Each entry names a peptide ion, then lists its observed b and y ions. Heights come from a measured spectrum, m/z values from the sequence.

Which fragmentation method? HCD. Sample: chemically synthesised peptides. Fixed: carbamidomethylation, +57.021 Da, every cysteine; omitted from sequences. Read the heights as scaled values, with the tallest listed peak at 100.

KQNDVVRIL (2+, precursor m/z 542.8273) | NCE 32
257.1608 10 b2+
401.2871 10 y3+
420.7379 15 b7++
500.3555 19 y4+
599.4239 29 y5+
714.4509 18 y6+
828.4938 100 y7+
956.5524 79 y8+

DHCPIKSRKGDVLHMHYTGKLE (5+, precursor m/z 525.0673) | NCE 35
148.0604 100 y1+
253.0931 53 b2+
261.1445 20 y2+
355.6896 1 y6++
389.2395 4 y3+
393.8732 1 b10+++
413.1238 27 b3+
424.2191 12 y7++
432.2155 7 b11+++
443.2324 3 y11+++
446.2609 7 y4+
489.7393 4 y8++
502.9330 3 b13+++
510.1765 1 b4+
543.2802 4 y14+++
547.3086 11 y5+
548.6193 16 b14+++
558.2687 5 y9++
592.2995 7 b15+++
595.3139 2 y15+++
614.8108 3 y10++
624.3246 6 y16+++
637.9858 4 b16+++
647.8197 6 b11++
664.3450 3 y11++
667.0229 7 y17+++
697.3539 3 b12++
710.3719 8 y6+
745.0300 2 b19+++
753.8959 5 b13++
790.4120 7 y20+++
822.4254 4 b14++
847.4308 3 y7+
887.9456 4 b15++

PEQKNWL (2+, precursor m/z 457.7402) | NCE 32
132.1019 96 y1+
227.1026 98 b2+
299.1532 9 b5++
318.1812 29 y2+
355.1612 53 b3+
392.1928 38 b6++
432.2242 9 y3+
483.2562 29 b4+
560.3191 40 y4+
597.2991 56 b5+
688.3777 33 y5+
783.3784 60 b6+
817.4203 100 y6+

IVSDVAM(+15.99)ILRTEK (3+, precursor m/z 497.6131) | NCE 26
147.1128 2 y1+
213.1598 18 b2+
489.2761 3 y8++
533.3042 1 y4+
538.8102 6 y9++
596.3237 4 y10++
608.3419 7 b11++
639.8397 100 y11++
646.3882 1 y5+
689.3740 19 y12++

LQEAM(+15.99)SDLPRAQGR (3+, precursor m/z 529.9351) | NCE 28
242.1499 19 b2+
342.6986 1 y6++
371.1925 3 b3+
399.2407 11 y7++
456.7541 2 y8++
500.2701 7 y9++
573.7878 7 y10++
609.3064 22 y11++
673.8277 100 y12++
737.8570 9 y13++

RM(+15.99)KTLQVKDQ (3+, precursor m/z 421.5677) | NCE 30
147.0764 81 y1+
262.1034 29 y2+
267.1469 13 b4++
304.1438 10 b2+
323.6889 6 b5++
365.7083 10 y6++
387.7182 10 b6++
390.1983 65 y3+
416.2322 26 y7++
432.2387 29 b3+
437.2524 26 b7++
489.2667 100 y4+
533.2864 19 b4+
558.8134 29 b9++
617.3253 61 y5+
730.4094 26 y6+

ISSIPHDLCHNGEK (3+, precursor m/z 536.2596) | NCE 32
147.1128 4 y1+
201.1234 10 b2+
288.1554 1 b3+
333.1768 3 y3+
447.2198 4 y4+
555.2433 17 y9++
584.2787 4 y5+
603.7697 100 y10++
660.3117 4 y11++
703.8277 8 y12++
744.3093 4 y6+
747.3437 29 y13++
857.3934 5 y7+
972.4203 11 y8+
1109.4792 4 y9+
1206.5320 11 y10+

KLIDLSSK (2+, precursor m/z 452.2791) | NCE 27
147.1128 9 y1+
234.1448 13 y2+
242.1863 9 b2+
321.1768 13 y3+
355.2704 4 b3+
434.2609 30 y4+
470.2973 11 b4+
549.2878 28 y5+
583.3813 4 b5+
662.3719 100 y6+
670.4134 4 b6+
757.4454 9 b7+
775.4560 98 y7+

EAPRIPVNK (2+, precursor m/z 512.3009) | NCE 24
147.1128 59 y1+
201.0870 22 b2+
261.1557 60 y2+
412.2610 92 y7++
439.2481 12 b8++
447.7796 91 y8++
457.2769 37 y4+
567.3250 25 b5+
763.4461 100 b7+
823.5148 46 y7+
877.4890 77 b8+

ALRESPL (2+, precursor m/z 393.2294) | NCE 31
185.1284 2 b2+
229.1547 38 y2+
279.1557 5 b5++
327.6821 12 b6++
341.2296 8 b3+
470.2722 10 b4+
557.3042 100 b5+
601.3304 13 y5+
714.4145 7 y6+

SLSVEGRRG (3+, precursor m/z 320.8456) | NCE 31
194.6244 2 y3++
201.1234 6 b2+
223.1351 21 y4++
232.1404 3 y2+
287.6564 6 y5++
337.1906 8 y6++
380.7067 100 y7++
437.2487 10 y8++
445.2630 2 y4+
574.3056 4 y5+